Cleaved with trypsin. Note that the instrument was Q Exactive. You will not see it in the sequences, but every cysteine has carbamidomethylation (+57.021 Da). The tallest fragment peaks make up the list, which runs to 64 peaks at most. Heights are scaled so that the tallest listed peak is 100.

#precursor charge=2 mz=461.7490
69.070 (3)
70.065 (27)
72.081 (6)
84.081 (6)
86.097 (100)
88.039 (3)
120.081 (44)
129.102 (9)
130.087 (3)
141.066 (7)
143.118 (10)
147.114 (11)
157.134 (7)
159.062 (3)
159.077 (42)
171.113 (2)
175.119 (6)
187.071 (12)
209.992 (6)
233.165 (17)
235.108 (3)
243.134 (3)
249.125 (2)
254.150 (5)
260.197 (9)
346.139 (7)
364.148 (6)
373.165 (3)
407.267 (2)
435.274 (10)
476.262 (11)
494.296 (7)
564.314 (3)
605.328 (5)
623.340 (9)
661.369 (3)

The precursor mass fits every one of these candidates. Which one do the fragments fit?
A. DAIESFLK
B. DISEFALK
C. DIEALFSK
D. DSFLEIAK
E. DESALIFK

Answer: A

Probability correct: 99%
Explained peaks:
mz,ion
86.097,immonium L/I
120.081,immonium F
159.077,a2
187.071,b2
147.114,y1
129.102,y1-H2O
260.197,y2
623.340,y5
494.296,y4
346.139,internal ESF-H2O
84.081,immonium K-NH3
364.148,internal ESF
605.328,y5-H2O
88.039,a1
243.134,internal IE
235.108,internal SF
130.087,y1-NH3
407.267,y3